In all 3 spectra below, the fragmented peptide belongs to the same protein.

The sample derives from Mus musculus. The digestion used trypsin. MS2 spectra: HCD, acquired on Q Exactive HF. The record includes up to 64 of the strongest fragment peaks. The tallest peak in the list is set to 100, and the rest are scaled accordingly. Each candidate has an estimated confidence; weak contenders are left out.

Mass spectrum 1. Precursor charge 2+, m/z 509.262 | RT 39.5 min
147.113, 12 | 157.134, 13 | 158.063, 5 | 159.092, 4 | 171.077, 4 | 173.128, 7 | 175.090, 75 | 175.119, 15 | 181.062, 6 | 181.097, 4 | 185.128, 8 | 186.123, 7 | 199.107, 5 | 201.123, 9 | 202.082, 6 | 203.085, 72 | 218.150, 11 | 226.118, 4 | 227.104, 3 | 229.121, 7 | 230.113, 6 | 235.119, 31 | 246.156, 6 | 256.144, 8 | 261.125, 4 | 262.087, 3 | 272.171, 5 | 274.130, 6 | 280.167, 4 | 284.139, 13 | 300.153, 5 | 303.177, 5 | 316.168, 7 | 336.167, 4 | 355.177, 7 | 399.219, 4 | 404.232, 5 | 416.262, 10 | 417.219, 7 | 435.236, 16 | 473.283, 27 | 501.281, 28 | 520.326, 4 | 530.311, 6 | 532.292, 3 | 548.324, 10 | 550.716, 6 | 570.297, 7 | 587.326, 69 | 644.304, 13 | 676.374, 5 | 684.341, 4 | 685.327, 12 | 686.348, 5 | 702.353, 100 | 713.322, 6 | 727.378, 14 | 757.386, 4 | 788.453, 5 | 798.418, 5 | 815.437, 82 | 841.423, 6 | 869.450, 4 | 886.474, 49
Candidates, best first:
- MALDNGGLAR (0.99)
Matched peaks:
147.113, 12 = unassigned | 157.134, 13 = AL-CO internal | 158.063, 5 = unassigned | 159.092, 4 = unassigned | 171.077, 4 = unassigned | 173.128, 7 = unassigned | 175.090, 75 = a2 | 175.119, 15 = y1 | 181.062, 6 = unassigned | 181.097, 4 = unassigned | 185.128, 8 = AL internal | 186.123, 7 = unassigned | 199.107, 5 = unassigned | 201.123, 9 = unassigned | 202.082, 6 = unassigned | 203.085, 72 = b2 | 218.150, 11 = unassigned | 226.118, 4 = unassigned | 227.104, 3 = unassigned | 229.121, 7 = unassigned | 230.113, 6 = unassigned | 235.119, 31 = unassigned | 246.156, 6 = y2 | 256.144, 8 = unassigned | 261.125, 4 = unassigned | 262.087, 3 = unassigned | 272.171, 5 = unassigned | 274.130, 6 = unassigned | 280.167, 4 = unassigned | 284.139, 13 = unassigned | 300.153, 5 = ALD internal | 303.177, 5 = unassigned | 316.168, 7 = b3 | 336.167, 4 = unassigned | 355.177, 7 = unassigned | 399.219, 4 = y8-H2O 2+ | 404.232, 5 = unassigned | 416.262, 10 = y4 | 417.219, 7 = unassigned | 435.236, 16 = unassigned | 473.283, 27 = y5 | 501.281, 28 = unassigned | 520.326, 4 = unassigned | 530.311, 6 = unassigned | 532.292, 3 = unassigned | 548.324, 10 = unassigned | 550.716, 6 = unassigned | 570.297, 7 = y6-NH3 | 587.326, 69 = y6 | 644.304, 13 = unassigned | 676.374, 5 = unassigned | 684.341, 4 = y7-H2O | 685.327, 12 = y7-NH3 | 686.348, 5 = unassigned | 702.353, 100 = y7 | 713.322, 6 = unassigned | 727.378, 14 = unassigned | 757.386, 4 = unassigned | 788.453, 5 = unassigned | 798.418, 5 = y8-NH3 | 815.437, 82 = y8 | 841.423, 6 = unassigned | 869.450, 4 = y9-NH3 | 886.474, 49 = y9
Likely interfering peptide: HPTVLQNTDGKNPEPWAK (4+), giving 147.113 = y1; 218.150 = y2; 235.119 = b2; 336.167 = b3; 404.232 = y3; 435.236 = b4; 501.281 = y4; 676.374 = b6; 727.378 = y6; 841.423 = y7

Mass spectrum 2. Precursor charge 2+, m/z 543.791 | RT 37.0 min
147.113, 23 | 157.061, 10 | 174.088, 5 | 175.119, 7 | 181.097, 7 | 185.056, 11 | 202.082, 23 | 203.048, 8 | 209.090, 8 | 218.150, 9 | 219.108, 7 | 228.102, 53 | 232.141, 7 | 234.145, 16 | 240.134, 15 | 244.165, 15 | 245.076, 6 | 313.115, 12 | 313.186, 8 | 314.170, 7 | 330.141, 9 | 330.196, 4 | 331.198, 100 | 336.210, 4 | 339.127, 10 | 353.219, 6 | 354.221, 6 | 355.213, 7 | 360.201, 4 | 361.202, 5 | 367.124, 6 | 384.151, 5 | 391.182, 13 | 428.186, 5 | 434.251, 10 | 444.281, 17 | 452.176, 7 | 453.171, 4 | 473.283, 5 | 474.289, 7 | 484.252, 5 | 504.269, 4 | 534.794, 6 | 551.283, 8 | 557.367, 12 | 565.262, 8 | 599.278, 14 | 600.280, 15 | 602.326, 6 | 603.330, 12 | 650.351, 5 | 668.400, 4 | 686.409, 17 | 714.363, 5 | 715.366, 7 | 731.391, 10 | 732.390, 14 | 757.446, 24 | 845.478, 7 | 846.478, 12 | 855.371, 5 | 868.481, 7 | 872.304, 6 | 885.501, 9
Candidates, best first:
- SNQAELLPSK (0.99)
Matched peaks:
147.113, 23 = y1 | 157.061, 10 = unassigned | 174.088, 5 = a2 | 175.119, 7 = unassigned | 181.097, 7 = unassigned | 185.056, 11 = b2-NH3 | 202.082, 23 = b2 | 203.048, 8 = unassigned | 209.090, 8 = unassigned | 218.150, 9 = unassigned | 219.108, 7 = unassigned | 228.102, 53 = unassigned | 232.141, 7 = unassigned | 234.145, 16 = y2 | 240.134, 15 = unassigned | 244.165, 15 = unassigned | 245.076, 6 = unassigned | 313.115, 12 = b3-NH3 | 313.186, 8 = y3-H2O | 314.170, 7 = y3-NH3 | 330.141, 9 = b3 | 330.196, 4 = unassigned | 331.198, 100 = y3 | 336.210, 4 = unassigned | 339.127, 10 = unassigned | 353.219, 6 = unassigned | 354.221, 6 = unassigned | 355.213, 7 = unassigned | 360.201, 4 = unassigned | 361.202, 5 = unassigned | 367.124, 6 = unassigned | 384.151, 5 = b4-NH3 | 391.182, 13 = unassigned | 428.186, 5 = unassigned | 434.251, 10 = y8-H2O 2+ | 444.281, 17 = y4 | 452.176, 7 = unassigned | 453.171, 4 = unassigned | 473.283, 5 = unassigned | 474.289, 7 = unassigned | 484.252, 5 = unassigned | 504.269, 4 = unassigned | 534.794, 6 = unassigned | 551.283, 8 = unassigned | 557.367, 12 = y5 | 565.262, 8 = unassigned | 599.278, 14 = unassigned | 600.280, 15 = unassigned | 602.326, 6 = unassigned | 603.330, 12 = unassigned | 650.351, 5 = unassigned | 668.400, 4 = y6-H2O | 686.409, 17 = y6 | 714.363, 5 = unassigned | 715.366, 7 = unassigned | 731.391, 10 = unassigned | 732.390, 14 = unassigned | 757.446, 24 = y7 | 845.478, 7 = unassigned | 846.478, 12 = unassigned | 855.371, 5 = unassigned | 868.481, 7 = y8-NH3 | 872.304, 6 = unassigned | 885.501, 9 = y8

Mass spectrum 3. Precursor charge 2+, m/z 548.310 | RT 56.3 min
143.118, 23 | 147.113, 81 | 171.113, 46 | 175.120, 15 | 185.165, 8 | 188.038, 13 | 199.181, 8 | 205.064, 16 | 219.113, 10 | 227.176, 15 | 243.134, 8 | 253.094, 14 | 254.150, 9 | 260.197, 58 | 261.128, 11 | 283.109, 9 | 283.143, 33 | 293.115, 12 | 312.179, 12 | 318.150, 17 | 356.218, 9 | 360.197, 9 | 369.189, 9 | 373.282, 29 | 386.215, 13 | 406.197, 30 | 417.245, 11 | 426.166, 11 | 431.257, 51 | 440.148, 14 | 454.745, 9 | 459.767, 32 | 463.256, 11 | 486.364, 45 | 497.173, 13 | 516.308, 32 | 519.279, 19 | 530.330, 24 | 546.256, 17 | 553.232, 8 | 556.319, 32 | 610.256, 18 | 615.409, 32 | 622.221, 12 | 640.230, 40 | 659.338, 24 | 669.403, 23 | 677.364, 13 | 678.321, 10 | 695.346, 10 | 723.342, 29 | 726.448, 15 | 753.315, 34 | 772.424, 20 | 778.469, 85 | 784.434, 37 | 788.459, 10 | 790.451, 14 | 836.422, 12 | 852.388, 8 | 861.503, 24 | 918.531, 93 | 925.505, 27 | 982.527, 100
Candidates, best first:
- LGM(+15.99)YELLLK (0.99)
Matched peaks:
143.118, 23 = a2 | 147.113, 81 = y1 | 171.113, 46 = b2 | 175.120, 15 = unassigned | 185.165, 8 = unassigned | 188.038, 13 = unassigned | 199.181, 8 = LL-CO internal | 205.064, 16 = GM(+15.99) internal | 219.113, 10 = unassigned | 227.176, 15 = LL internal | 243.134, 8 = EL internal | 253.094, 14 = unassigned | 254.150, 9 = b3-CH4SO | 260.197, 58 = y2 | 261.128, 11 = unassigned | 283.109, 9 = unassigned | 283.143, 33 = unassigned | 293.115, 12 = YE internal | 312.179, 12 = unassigned | 318.150, 17 = b3 | 356.218, 9 = ELL internal | 360.197, 9 = unassigned | 369.189, 9 = unassigned | 373.282, 29 = y3 | 386.215, 13 = unassigned | 406.197, 30 = YEL internal | 417.245, 11 = unassigned | 426.166, 11 = unassigned | 431.257, 51 = y7-CH4SO 2+ | 440.148, 14 = M(+15.99)YE internal | 454.745, 9 = y7-NH3 2+ | 459.767, 32 = unassigned | 463.256, 11 = y7 2+ | 486.364, 45 = y4 | 497.173, 13 = GM(+15.99)YE internal | 516.308, 32 = precursor-CH4SO 2+ | 519.279, 19 = YELL internal | 530.330, 24 = unassigned | 546.256, 17 = b5-CH4SO | 553.232, 8 = M(+15.99)YEL internal | 556.319, 32 = unassigned | 610.256, 18 = b5 | 615.409, 32 = y5 | 622.221, 12 = unassigned | 640.230, 40 = unassigned | 659.338, 24 = b6-CH4SO | 669.403, 23 = unassigned | 677.364, 13 = unassigned | 678.321, 10 = unassigned | 695.346, 10 = a6 | 723.342, 29 = b6 | 726.448, 15 = unassigned | 753.315, 34 = unassigned | 772.424, 20 = b7-CH4SO | 778.469, 85 = y6 | 784.434, 37 = unassigned | 788.459, 10 = unassigned | 790.451, 14 = unassigned | 836.422, 12 = b7 | 852.388, 8 = unassigned | 861.503, 24 = y7-CH4SO | 918.531, 93 = y8-CH4SO | 925.505, 27 = y7 | 982.527, 100 = y8

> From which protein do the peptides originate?
Inter alpha-trypsin inhibitor, heavy chain 4 (Itih4, A6X935).

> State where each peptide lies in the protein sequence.
LGMYELLLK (154-162), SNQAELLPSK (366-375), MALDNGGLAR (429-438).

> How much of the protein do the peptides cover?
Coverage 3% (29/942 residues).